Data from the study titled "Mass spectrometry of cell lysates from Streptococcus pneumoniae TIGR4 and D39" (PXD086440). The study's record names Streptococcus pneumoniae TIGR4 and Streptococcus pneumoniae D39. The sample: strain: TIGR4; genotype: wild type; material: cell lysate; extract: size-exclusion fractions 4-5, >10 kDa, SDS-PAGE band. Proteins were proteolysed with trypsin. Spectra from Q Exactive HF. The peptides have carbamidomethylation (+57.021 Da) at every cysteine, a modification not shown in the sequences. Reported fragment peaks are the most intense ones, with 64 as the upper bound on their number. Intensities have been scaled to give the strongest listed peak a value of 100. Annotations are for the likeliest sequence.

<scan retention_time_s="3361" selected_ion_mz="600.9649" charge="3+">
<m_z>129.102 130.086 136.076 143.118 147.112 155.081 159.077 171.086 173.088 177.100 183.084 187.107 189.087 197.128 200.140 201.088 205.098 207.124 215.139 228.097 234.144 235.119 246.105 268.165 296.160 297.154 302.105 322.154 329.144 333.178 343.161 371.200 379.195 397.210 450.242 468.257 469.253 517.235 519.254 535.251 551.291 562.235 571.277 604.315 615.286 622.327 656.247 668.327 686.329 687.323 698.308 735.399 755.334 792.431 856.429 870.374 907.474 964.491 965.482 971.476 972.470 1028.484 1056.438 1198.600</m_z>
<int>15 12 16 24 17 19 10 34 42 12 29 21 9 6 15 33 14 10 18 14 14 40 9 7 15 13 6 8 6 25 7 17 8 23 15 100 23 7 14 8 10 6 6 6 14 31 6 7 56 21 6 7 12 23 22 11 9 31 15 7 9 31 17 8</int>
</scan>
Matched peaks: 147.112 (y_1) | 234.144 (y_2) | 371.200 (y_3) | 468.257 (y_4) | 615.286 (y_5) | 686.329 (y_6) | 856.429 (y_8) | 971.476 (y_9) | 1028.484 (y_10) | 571.277 (y_11 2+) | 1198.600 (y_12) | 201.088 (b_2) | 129.102 (y_1-H2O) | 130.086 (y_1-NH3) | 177.100 (y_3-H2O 2+) | 450.242 (y_4-H2O) | 551.291 (y_5-CH4SO) | 622.327 (y_6-CH4SO) | 668.327 (y_6-H2O) | 792.431 (y_8-CH4SO) | 296.160 (b_3-H2O) | 397.210 (b_4-H2O) | 343.161 (internal GLGD) | 972.470 (y_9 M+1)
Ranking:
1. EALTSTGLGDGIAM(+15.99)PHSK	99%
Calculated mass: 1799.8724 Da; Precursor mass error: +0.3 ppm; Bonds covered: 12 of 17; Organism: Streptococcus pneumoniae; Stretches of unproven order: E1-A2, L3-T6, G11-I12